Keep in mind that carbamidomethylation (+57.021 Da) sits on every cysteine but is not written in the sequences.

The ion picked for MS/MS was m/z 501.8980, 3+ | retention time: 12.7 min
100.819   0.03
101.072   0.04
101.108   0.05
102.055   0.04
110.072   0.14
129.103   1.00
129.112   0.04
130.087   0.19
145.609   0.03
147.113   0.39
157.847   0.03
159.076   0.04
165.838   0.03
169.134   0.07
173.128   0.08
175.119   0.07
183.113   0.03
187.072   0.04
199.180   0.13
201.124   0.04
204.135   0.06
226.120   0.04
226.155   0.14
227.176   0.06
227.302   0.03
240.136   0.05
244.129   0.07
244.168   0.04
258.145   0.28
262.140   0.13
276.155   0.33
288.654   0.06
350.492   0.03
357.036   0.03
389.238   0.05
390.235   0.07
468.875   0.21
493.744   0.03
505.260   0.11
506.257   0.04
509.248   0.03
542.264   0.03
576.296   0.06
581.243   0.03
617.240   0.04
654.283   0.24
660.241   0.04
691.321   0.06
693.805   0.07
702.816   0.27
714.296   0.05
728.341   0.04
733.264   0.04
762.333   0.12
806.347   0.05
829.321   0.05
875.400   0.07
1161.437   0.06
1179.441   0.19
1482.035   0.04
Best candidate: VPKDEEDDADKDK
Confidence in the match: 0.99
Chemical formula: C61H98N16O28
Precursor error: -1.0 ppm
Matched intensity: 58%
Bonds covered: 10 of 12
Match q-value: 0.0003
Protein match: PBP1A family penicillin-binding protein (PV946_01115, A0AAP3YC01)
Residues: 794-806
Taxon: Bacillus amyloliquefaciens
Neutral mass: 1502.672 Da
Stretches of unproven order: D4-E6
Fragment matches: 101.108 immonium K; 102.055 immonium E; 129.103 y1-H2O; 130.087 y1-NH3; 147.113 y1; 169.134 a2; 244.129 y2-H2O; 262.140 y2; 288.654 y5 2+; 390.235 y3; 468.875 y12 3+; 505.260 y4; 576.296 y5; 654.283 y11 2+; 691.321 y6; 693.805 y12-H2O 2+; 702.816 y12 2+; 714.296 int(PKDEED); 806.347 y7; 1161.437 y10-H2O; 1179.441 y10

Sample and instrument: Sampled organism(s): Bacillus amyloliquefaciens. Culture supernatant proteins precipitated with ammonium sulfate, FASP digestion with trypsin, C18 desalting; nanoLC-MS/MS on C18 (60 min gradient) with Q Exactive, positive mode, data-dependent top10 HCD. Experimental condition: strain: Ba168 (CGMCC 6462); material: culture supernatant proteins; medium: inorganic nitrogen medium (glucose, ammonium sulfate); time: 72 h; extract: ammonium sulfate precipitate, tryptic digest. The protease here was trypsin. Tandem mass spectra were obtained on Q Exactive.